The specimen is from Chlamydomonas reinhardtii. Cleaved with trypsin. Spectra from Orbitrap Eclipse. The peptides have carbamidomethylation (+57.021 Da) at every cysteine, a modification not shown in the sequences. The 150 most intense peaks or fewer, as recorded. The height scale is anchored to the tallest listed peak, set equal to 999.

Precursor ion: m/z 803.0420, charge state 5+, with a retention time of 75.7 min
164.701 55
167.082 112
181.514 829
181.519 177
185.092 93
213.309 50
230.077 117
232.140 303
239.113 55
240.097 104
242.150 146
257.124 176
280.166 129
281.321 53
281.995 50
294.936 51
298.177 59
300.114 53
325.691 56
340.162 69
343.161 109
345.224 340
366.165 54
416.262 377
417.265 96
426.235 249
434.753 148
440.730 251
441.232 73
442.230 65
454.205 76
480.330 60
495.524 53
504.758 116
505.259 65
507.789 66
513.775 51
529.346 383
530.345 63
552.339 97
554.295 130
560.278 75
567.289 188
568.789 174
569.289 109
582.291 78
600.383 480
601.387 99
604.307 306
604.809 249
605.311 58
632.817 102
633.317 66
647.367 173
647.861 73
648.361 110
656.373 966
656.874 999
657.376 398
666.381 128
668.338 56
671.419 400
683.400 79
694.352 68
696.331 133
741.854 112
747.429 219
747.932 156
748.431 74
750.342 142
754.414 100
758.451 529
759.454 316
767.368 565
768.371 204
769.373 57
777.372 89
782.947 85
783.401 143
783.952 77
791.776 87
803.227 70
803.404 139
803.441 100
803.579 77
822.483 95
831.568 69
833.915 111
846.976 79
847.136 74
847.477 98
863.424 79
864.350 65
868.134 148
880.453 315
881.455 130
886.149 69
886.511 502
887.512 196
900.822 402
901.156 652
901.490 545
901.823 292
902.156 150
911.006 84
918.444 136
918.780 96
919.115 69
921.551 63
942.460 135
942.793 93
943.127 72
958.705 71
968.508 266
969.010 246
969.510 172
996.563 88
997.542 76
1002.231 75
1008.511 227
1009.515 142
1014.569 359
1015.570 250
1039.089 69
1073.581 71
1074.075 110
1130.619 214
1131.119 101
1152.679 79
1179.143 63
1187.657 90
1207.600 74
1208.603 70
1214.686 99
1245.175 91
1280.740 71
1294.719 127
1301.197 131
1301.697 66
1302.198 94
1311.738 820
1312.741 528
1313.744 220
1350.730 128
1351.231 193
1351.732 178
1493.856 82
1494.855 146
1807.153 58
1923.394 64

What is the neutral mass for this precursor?
4010.174 Da, i.e. (m/z − 1.00728) × 5.

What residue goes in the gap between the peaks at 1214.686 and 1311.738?
A residue mass of 97.053, that of proline (P), matches the observed gap of 97.052.

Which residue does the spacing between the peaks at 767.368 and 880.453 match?
For a gap of 113.085, the match is leucine or isoleucine (L/I), with residue mass 113.084.

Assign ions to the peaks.
int(PS-H2O) = 167.082; int(PS) = 185.092; int(DN) = 230.077; y2 = 232.140; int(LQ) = 242.150; int(QQ) = 257.124; int(PSI-H2O) = 280.166; int(PSI) = 298.177; b3 = 340.162; int(LDN) = 343.161; y3 = 345.224; y4 = 416.262; y4 isotope = 417.265; int(PSIQ) = 426.235; y9-H2O++ = 434.753; int(EALQ) = 442.230; b4 = 454.205; int(LLRP) = 480.330; y10++ = 507.789; y5 = 529.346; y5 isotope = 530.345; int(PLLLD) = 552.339; int(PSIQQ) = 554.295; b5 = 567.289; int(PQNIE) = 582.291; y6 = 600.383; y6 isotope = 601.387; y13-H2O++ = 647.367; y13-NH3++ = 647.861; y13-NH3++ isotope = 648.361; y13++ = 656.373; y13++ isotope = 656.874; y13++ 2nd isotope = 657.376; int(PLLLDN) = 666.381; a6 = 668.338; y7 = 671.419; b6 = 696.331; b7-NH3 = 750.342; y15-NH3++ = 754.414; y8 = 758.451; y8 isotope = 759.454; b7 = 767.368; b7 isotope = 768.371; b7 2nd isotope = 769.373; b8-NH3 = 863.424; b8 = 880.453; b8 isotope = 881.455; y9 = 886.511; y9 isotope = 887.512; b18++ = 968.508; b18++ isotope = 969.010; b18++ 2nd isotope = 969.510; y10-H2O = 996.563; y10-NH3 = 997.542; b9 = 1008.511; b9 isotope = 1009.515; y10 = 1014.569; y10 isotope = 1015.570; b20++ = 1073.581; b20++ isotope = 1074.075; b11 = 1207.600; b11 isotope = 1208.603; y12 = 1214.686; y13-NH3 = 1294.719; b24++ = 1301.197; b24++ isotope = 1301.697; b24++ 2nd isotope = 1302.198; y13 = 1311.738; y13 isotope = 1312.741; y13 2nd isotope = 1313.744; b25++ = 1350.730; b25++ isotope = 1351.231; b25++ 2nd isotope = 1351.732

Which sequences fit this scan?
NPQNIEALQQAGAM(+15.99)ALLRPLLLDNVPSIQQSAALALGR 95%

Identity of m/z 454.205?
m/z 454.205, ion b4, the first 4 residues (NPQN), charge 1+.

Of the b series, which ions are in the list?
b3, b4, b5, b6, b7, b8, b9, b11, b18, b20, b24 and b25.

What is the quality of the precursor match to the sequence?
The expected m/z is 803.0420, making the error 0.0 ppm.